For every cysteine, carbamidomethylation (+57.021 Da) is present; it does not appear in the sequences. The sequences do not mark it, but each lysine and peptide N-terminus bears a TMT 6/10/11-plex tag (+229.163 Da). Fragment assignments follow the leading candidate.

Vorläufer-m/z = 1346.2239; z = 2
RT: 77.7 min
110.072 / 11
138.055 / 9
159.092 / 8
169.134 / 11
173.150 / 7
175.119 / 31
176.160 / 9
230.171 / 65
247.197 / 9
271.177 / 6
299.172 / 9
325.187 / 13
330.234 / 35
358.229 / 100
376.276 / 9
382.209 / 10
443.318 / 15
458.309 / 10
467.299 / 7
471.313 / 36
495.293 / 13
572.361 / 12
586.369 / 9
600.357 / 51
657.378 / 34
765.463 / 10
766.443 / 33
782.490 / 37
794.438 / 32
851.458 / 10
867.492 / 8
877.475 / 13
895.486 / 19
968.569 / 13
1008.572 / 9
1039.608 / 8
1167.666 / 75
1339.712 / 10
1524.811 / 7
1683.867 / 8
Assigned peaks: 110.072: immonium H, 159.092: immonium W, 175.119: y_1, 230.171: whole tag, 271.177: y_2-NH3, 299.172: int QGL, 325.187: int PVQ, 330.234: a_1, 358.229: b_1, 382.209: int PVQG, 443.318: a_2, 458.309: y_4, 471.313: b_2, 495.293: int PVQGL, 572.361: a_3, 586.369: y_5, 600.357: b_3, 657.378: b_4, 765.463: y_7-NH3, 766.443: a_5, 782.490: y_7, 794.438: b_5, 867.492: a_6, 877.475: b_6-H2O, 895.486: b_6, 968.569: y_8, 1008.572: b_7, 1039.608: y_9, 1167.666: y_11, 1339.712: y_13, 1683.867: y_16
Matches:
#1 QIEGHTICALGDGAAWPVQGLIR | very strong, 99%
Monoisotopic mass: 2690.4165 Da; Bond coverage: 15 of 22; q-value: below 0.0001; Species: Mus musculus; Observed mass: 2690.433 Da; Stretches of unproven order: C8-L10, G11-D12, G13-A14, P17-V18, G20-I22

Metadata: The specimen is from Mus musculus. Experimental condition: material: skeletal muscle. Protease: trypsin. Instrument for these spectra: Q Exactive HF.